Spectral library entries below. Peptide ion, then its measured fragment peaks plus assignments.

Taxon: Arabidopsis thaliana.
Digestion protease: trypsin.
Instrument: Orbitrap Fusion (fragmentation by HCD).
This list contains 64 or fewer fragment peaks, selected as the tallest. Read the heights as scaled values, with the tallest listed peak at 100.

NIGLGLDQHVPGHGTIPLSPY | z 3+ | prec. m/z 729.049
110.071: 3 [H immonium]
120.081: 2
136.076: 2 [Y immonium]
155.118: 3
157.097: 4 [int SP-CO]
181.629: 4
182.081: 4 [y1]
183.113: 3
183.149: 4 [int IP-CO]
185.092: 5 [int SP]
200.139: 34 [a2]
211.144: 4 [int IP]
228.134: 18 [b2]
279.135: 100 [y2]
280.167: 6 [int PLS-H2O]
285.156: 10 [b3]
298.177: 10 [int PLS]
366.167: 13 [y3]
370.247: 3
432.200: 3
438.234: 2 [b5-NH3]
450.210: 3 [int PGHGT]
545.284: 4
563.296: 10 [int PGHGTI]
576.304: 5 [y5]
597.807: 3
626.318: 5
635.323: 6
650.327: 4
669.849: 4 [b13²⁺]
677.867: 3
682.857: 6
691.862: 6
698.864: 2
721.366: 3
726.875: 3
731.376: 3
734.885: 2
739.883: 13 [b15-H2O²⁺]
748.885: 12 [b15²⁺]
773.428: 3
782.930: 4
783.415: 4
787.909: 3
791.426: 5
796.421: 10 [b16-H2O²⁺]
805.427: 13 [b16²⁺]
820.433: 12
831.446: 4
842.455: 6
853.952: 2 [b17²⁺]
860.478: 2
910.488: 3 [b18²⁺]
920.490: 3 [a9]
945.009: 6 [b19-H2O²⁺]
948.493: 4 [b9]
954.009: 3 [b19²⁺]
1047.560: 15 [b10]
1111.557: 2
1138.596: 3 [y11]
1212.608: 4
1364.700: 2
1382.714: 6
1609.863: 3
Match confidence: 0.99

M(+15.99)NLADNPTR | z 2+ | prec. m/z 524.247
115.436: 18
181.626: 65
181.644: 25
198.087: 18 [b2-CH4SO]
226.509: 19
262.085: 37 [b2]
301.551: 18
373.221: 25 [y3]
487.262: 37 [y4]
602.286: 21 [y5]
673.324: 38 [y6]
674.331: 100
787.411: 36
1002.449: 22
Match confidence: 0.99

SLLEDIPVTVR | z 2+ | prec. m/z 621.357
86.096: 24 [L/I immonium]
99.617: 3
110.071: 4
120.081: 6
124.262: 4
129.138: 12
143.372: 4
173.128: 54 [a2]
175.119: 10 [y1]
181.624: 24
199.291: 6
201.123: 47 [b2]
215.139: 8 [int LE-CO]
225.123: 6 [int LE-H2O]
239.145: 5
242.221: 6
243.133: 12 [int LE]
269.184: 6
270.216: 7
314.209: 11 [b3]
358.161: 21 [int LED]
383.303: 7
466.340: 15
484.352: 18
540.263: 6 [b5-H2O]
548.353: 12
571.357: 100 [y5]
575.406: 11
577.383: 12
592.432: 6
593.414: 36
603.396: 14
684.441: 30 [y6]
799.468: 47 [y7]
928.511: 59 [y8]
1041.592: 37 [y9]
Match confidence: 0.99

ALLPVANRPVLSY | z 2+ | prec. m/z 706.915
102.777: 1
120.080: 4
123.954: 3
133.931: 2
136.075: 4 [Y immonium]
157.133: 21 [a2]
161.609: 2
169.133: 20 [int PV-CO]
175.118: 2
181.631: 11
182.081: 8 [y1]
184.897: 2
185.127: 39 [b2]
185.165: 4 [int VL-CO]
197.128: 13 [int PV]
199.180: 3
201.123: 3 [int LS]
211.143: 2 [int LP]
213.159: 4 [int VL]
228.135: 3
253.189: 2
268.165: 4 [int PVA]
269.113: 14 [y2]
269.603: 2
285.157: 3 [int VAN]
292.331: 2
298.211: 7 [b3]
317.008: 2
325.150: 4
362.903: 2
367.719: 3
383.114: 3
424.260: 9
467.776: 7
471.127: 3
472.224: 3
538.305: 6 [int PVANR]
549.304: 3 [y10-H2O²⁺]
558.312: 28 [y10²⁺]
578.317: 4 [y5]
614.854: 6 [y11²⁺]
679.275: 3
701.340: 7
734.426: 9
738.429: 3
787.398: 2
819.507: 4
847.513: 18
848.460: 12 [y7]
915.483: 4
916.494: 6
919.497: 42 [y8]
930.340: 2
934.546: 8
952.556: 3
974.376: 3
1018.564: 22 [y9]
1029.564: 7
1115.617: 100 [y10]
1115.841: 2
1144.702: 3
Match confidence: 0.99

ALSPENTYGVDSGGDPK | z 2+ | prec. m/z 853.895
102.668: 3
113.431: 2
129.102: 6 [y1-H2O]
147.113: 8 [y1]
157.097: 8 [int GV]
157.133: 17 [a2]
181.624: 14
185.092: 9 [int SP]
185.128: 21 [b2]
199.109: 9 [int PE-CO]
199.180: 10
226.155: 14 [y2-H2O]
227.103: 12 [int PE]
244.165: 100 [y2]
272.159: 8 [b3]
296.125: 8 [int SPE-H2O]
309.525: 4
314.135: 11 [int SPE]
341.146: 20 [int PEN]
383.113: 7
424.183: 8
432.136: 4
442.194: 10 [int PENT]
460.652: 4
560.266: 19 [y6]
579.254: 4
588.225: 12
605.248: 5
664.296: 5
675.292: 17 [y7]
709.326: 30 [y14-H2O²⁺]
709.809: 6 [y14-NH3²⁺]
718.320: 26 [y14²⁺]
744.307: 4
751.290: 15
761.831: 8 [y15²⁺]
831.385: 41 [y9]
844.913: 6
935.498: 14
936.499: 17
966.390: 6
994.448: 32 [y10]
1095.490: 16 [y11]
1175.469: 6
1192.479: 26
1209.542: 16 [y12]
1279.505: 9
1338.593: 5 [y13]
1435.641: 10 [y14]
Match confidence: 0.99

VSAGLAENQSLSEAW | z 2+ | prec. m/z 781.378
102.055: 6 [E immonium]
146.060: 6
159.091: 21 [W immonium]
169.097: 3 [b2-H2O]
173.129: 3 [int SL-CO]
181.621: 5
183.112: 3 [int SL-H2O]
187.108: 4 [b2]
188.070: 100
199.071: 8 [int SE-H2O]
201.087: 4 [int AE]
201.122: 3 [int SL]
205.097: 66 [y1]
216.098: 5 [int QS]
217.082: 18 [int SE]
240.135: 6 [b3-H2O]
242.150: 4 [int AGL]
243.109: 7 [int NQ]
263.144: 4
270.145: 5
276.134: 42 [y2]
288.119: 12 [int SEA]
301.186: 4
311.172: 5 [int QSL-H2O]
315.166: 5 [b4]
329.182: 12 [int QSL]
382.208: 5
387.157: 4
399.187: 3
400.212: 4
400.258: 6 [a5]
410.241: 4 [b5-H2O]
425.212: 4
428.251: 7 [b5]
448.238: 3
454.266: 3
470.230: 11
471.294: 3 [a6]
472.126: 5
479.236: 3
481.274: 4 [b6-H2O]
499.287: 6 [b6]
511.249: 5
529.263: 4
536.247: 3
610.323: 3 [b7-H2O]
628.331: 6 [b7]
641.280: 3
643.302: 4
712.331: 4
730.335: 3
742.367: 4 [b8]
763.242: 4
771.363: 5
797.397: 3
853.408: 4 [b9-NH3]
870.430: 11 [b9]
922.428: 4
939.451: 13 [b10-H2O]
940.438: 4 [b10-NH3]
957.460: 7 [b10]
1052.538: 4 [b11-H2O]
1070.552: 4 [b11]
1139.567: 5 [b12-H2O]
Match confidence: 0.99